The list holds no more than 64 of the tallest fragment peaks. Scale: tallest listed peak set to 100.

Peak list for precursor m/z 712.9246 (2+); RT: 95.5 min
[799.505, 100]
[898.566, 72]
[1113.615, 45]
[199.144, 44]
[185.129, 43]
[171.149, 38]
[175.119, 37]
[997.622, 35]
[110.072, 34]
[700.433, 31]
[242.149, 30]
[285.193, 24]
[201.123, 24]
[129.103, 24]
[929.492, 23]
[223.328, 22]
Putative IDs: {"LAGADVVVVVDVLR": "99%"}
Monoisotopic mass: 1423.8399 Da
Precursor error: -3.7 ppm
Share of listed intensity explained: 69%
Backbone bonds with an ion: 7 of 13
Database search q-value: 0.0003
Fragment annotation: int(VV-CO) (171.149) | y1 (175.119) | b2 (185.129) | int(VV) (199.144) | b3 (242.149) | y6 (700.433) | y7 (799.505) | y8 (898.566) | y9 (997.622)

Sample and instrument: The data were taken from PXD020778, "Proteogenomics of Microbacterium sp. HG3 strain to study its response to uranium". The sample originates from Microbacterium sp. Sample details: strain: HG3. Enzyme: trypsin. Acquisition was done on Q Exactive HF.